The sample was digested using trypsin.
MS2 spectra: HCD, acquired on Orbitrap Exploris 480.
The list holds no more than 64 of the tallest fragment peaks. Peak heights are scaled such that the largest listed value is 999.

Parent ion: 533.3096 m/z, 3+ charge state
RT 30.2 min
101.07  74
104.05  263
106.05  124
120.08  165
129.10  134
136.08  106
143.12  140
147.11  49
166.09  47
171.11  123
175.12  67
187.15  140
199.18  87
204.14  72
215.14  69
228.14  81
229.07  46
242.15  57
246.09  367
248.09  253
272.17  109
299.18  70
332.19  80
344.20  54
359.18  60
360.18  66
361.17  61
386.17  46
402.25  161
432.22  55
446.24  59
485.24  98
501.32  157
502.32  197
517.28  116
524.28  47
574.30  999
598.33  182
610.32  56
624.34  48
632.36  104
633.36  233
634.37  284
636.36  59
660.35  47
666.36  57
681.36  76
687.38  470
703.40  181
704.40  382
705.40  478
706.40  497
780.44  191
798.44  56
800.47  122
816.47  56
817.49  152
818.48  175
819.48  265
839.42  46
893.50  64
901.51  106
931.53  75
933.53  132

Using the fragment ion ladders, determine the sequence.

Neutral precursor mass: 1596.907 Da, from m/z 533.3096 at charge 3+.

From the C-terminus, the y series, with water plus one proton (19.018) as its origin:
y1 147.11: +128.09 = K
y2 204.14: +57.03 = G
y? 332.19: +128.05 = a mass that would fit Q, or A + G
y? 446.24: +114.05 = N
y? 517.28: +71.04 = A
y? 574.30: +57.02 = G
y? 687.38: +113.08 = L/I
y? 800.47: +113.09 = L/I
y? 901.51: +101.04 = T
From: last y ion; to: whole peptide (MH+); difference: 696.40 = a gap, not read here

b ladder (N-terminus first), start = proton (1.007):
b2 171.11: +170.10 = a mass that would fit A + V, or G + L/I
b3 299.18: +128.07 = Q
b? 485.24: +186.06 = a mass that would fit W, or A + D, or E + G
b? 598.33: +113.09 = L/I
b? 798.44: +200.11 = a mass that would fit L/I + S, or T + V

From b 598.33, y 901.51 and the neutral mass: 99.08 = V

Sequence with mass gaps: [170.10]Q[186.06]LVTLLGAN[128.05]GK. Read L as L or I.

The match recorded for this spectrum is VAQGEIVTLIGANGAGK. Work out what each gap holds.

- VA: calculated 170.106, observed 170.10
- GE: calculated 186.064, observed 186.06
- GA: calculated 128.059, observed 128.05
Calculated mass 1596.884 Da; observed 1596.907 Da.

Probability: 90%
What each peak is: 101.07 Imm-Q, 129.10 y1-H2O, 143.12 a2, 147.11 y1, 171.11 b2, 204.14 y2, 242.15 internal IGA, 299.18 b3, 332.19 y4, 344.20 y8++, 386.17 internal AQGE, 446.24 y5, 485.24 b5, 517.28 y6, 574.30 y7, 598.33 b6, 687.38 y8, 705.40 y15-H2O++, 780.44 b8-H2O, 798.44 b8, 800.47 y9, 901.51 y10